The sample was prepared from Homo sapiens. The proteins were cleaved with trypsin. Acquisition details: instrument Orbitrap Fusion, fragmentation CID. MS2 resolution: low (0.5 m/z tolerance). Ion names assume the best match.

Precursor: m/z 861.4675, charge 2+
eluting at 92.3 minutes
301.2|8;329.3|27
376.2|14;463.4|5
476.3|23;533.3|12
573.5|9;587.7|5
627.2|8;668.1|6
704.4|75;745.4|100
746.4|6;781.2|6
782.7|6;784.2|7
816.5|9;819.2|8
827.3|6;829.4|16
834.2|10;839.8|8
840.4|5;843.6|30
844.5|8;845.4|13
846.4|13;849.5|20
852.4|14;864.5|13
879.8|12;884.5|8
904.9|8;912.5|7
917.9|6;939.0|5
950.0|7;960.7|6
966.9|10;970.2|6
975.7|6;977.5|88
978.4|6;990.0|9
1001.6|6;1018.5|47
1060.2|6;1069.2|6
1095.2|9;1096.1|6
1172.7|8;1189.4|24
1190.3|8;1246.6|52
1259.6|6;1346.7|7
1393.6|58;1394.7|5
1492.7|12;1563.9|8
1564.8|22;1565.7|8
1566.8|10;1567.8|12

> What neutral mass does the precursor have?
1720.920 Da, where the mass equals 2 times (m/z − 1.00728).

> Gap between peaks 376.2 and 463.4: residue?
Here the gap is 87.2, a match for serine (S) with its residue mass of 87.0.

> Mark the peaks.
376.2 [y1 +K[+229.1629]], 463.4 [y2 +S], 704.4 [y5 +PGS], 864.5 [y6 +C[+57.0215]], 977.5 [y7 +L], 1189.4 [y9 +PD], 1246.6 [y10 +G], 1393.6 [y11 +F], 329.3 [b1 +[+229.1629]-V], 476.3 [b2 +F], 533.3 [b3 +G], 745.4 [b5 +PD], 1018.5 [b7 +LC[+57.0215]], 1172.7 [b9 +PG], 1259.6 [b10 +S], 1346.7 [b11 +S], 846.4 [y6-18], 840.4 [b6-18], 301.2 [a1], 852.4 [precursor-18^2], 746.4 [b5+i], 978.4 [y7+i], 1190.3 [y9+i], 1394.7 [y11+i]

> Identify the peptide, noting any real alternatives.
[+229.1629]-VFGPDLC[+57.0215]PGSSK[+229.1629] (confidence 99%)